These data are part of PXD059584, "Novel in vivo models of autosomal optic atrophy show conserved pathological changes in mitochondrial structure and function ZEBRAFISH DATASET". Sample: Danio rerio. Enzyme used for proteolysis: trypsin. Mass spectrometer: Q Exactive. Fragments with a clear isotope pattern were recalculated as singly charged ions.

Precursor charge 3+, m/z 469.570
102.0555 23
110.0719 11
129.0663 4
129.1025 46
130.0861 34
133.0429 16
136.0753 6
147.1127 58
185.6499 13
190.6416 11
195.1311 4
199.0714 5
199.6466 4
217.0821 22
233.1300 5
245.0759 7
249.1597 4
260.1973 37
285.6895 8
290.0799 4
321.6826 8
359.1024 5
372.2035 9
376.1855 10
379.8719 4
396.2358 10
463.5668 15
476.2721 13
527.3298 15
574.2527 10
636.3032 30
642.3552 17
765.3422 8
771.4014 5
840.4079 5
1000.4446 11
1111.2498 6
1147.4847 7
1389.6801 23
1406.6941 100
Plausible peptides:
  RKLEDEC[+57.0215]SELK, 99%
Calculated mass: 1405.6871 Da | Explained intensity: 79% | Bonds covered: 7 of 10
Peak labels:
102.0555 23 immonium E
110.0719 11 n/a
129.0663 4 n/a
129.1025 46 y1-H2O
130.0861 34 y1-NH3
133.0429 16 immonium C(cam)
136.0753 6 n/a
147.1127 58 y1
185.6499 13 n/a
190.6416 11 b3-H2O++
195.1311 4 n/a
199.0714 5 int. SE-H2O
199.6466 4 b3++
217.0821 22 int. SE
233.1300 5 n/a
245.0759 7 int. ED
249.1597 4 n/a
260.1973 37 y2
285.6895 8 n/a
290.0799 4 int. EC[+57.0215]
321.6826 8 b5++
359.1024 5 n/a
372.2035 9 n/a
376.1855 10 n/a
379.8719 4 n/a
396.2358 10 n/a
463.5668 15 prec-H2O+++
476.2721 13 y4
527.3298 15 b4
574.2527 10 b9++
636.3032 30 y5
642.3552 17 b5
765.3422 8 y6
771.4014 5 b6
840.4079 5 n/a
1000.4446 11 b8-H2O
1111.2498 6 n/a
1147.4847 7 n/a
1389.6801 23 n/a
1406.6941 100 prec